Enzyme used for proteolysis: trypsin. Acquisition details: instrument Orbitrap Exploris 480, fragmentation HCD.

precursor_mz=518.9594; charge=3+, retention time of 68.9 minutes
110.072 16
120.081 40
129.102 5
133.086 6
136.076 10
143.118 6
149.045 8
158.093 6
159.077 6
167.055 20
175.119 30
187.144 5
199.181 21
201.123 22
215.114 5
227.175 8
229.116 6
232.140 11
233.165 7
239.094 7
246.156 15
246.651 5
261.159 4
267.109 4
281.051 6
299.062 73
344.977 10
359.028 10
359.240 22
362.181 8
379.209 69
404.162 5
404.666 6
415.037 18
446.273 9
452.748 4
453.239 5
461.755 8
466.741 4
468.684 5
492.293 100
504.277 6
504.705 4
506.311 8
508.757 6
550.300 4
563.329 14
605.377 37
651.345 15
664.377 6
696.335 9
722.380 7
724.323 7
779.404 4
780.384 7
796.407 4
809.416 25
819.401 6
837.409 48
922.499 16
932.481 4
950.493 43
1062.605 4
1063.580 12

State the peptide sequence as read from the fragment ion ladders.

Charge 3+ and m/z 518.9594 put the neutral mass of the precursor at 1553.856 Da.

y series | from C-terminus | start H2O + H+ (19.018):
y1 175.119: +156.101 = R
y2 232.140: +57.021 = G
y3 379.209: +147.069 = F
y4 492.293: +113.084 = L/I
y5 605.377: +113.084 = L/I
Step from the final y ion to the whole peptide (MH+): 949.49 = an unread stretch

b series, N-terminal end first, starting from the mass of a proton (1.007):
b2 227.175: +226.168 = a mass that would fit L/I + L/I
b? 550.300: +323.125 = a gap (could be H + W, in either order)
b? 651.345: +101.045 = T
b? 780.384: +129.039 = E
b? 837.409: +57.025 = G
b? 950.493: +113.084 = L/I
b? 1063.580: +113.087 = L/I

That gives [gap 226.168][gap 323.125]TEGLLLFGR; these steps do not settle the rest. Leu and Ile weigh the same, so both are written L.

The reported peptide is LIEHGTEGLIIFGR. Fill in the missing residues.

LI accounts for the 226.168 gap (calc. 226.168).
EHG accounts for the 323.125 gap (calc. 323.123).
The peptide's calculated mass is 1553.857 Da.

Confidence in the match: secure
Interpreted peaks:
175.119: y1 +R
232.140: y2 +G
379.209: y3 +F
492.293: y4 +I
246.651: y4^2+
605.377: y5 +I
227.175: b2 +LI
550.300: b5 +EHG
651.345: b6 +T
780.384: b7 +E
837.409: b8 +G
950.493: b9 +L
1063.580: b10 +I
158.093: y1-17
215.114: y2-17
362.181: y3-17
819.401: b8-18
932.481: b9-18
466.741: b9-18^2+
199.181: a2
809.416: a8
922.499: a9
159.077: internal GT
233.165: internal IF-28
261.159: internal IF
267.109: internal EH
110.072: immonium H
120.081: immonium F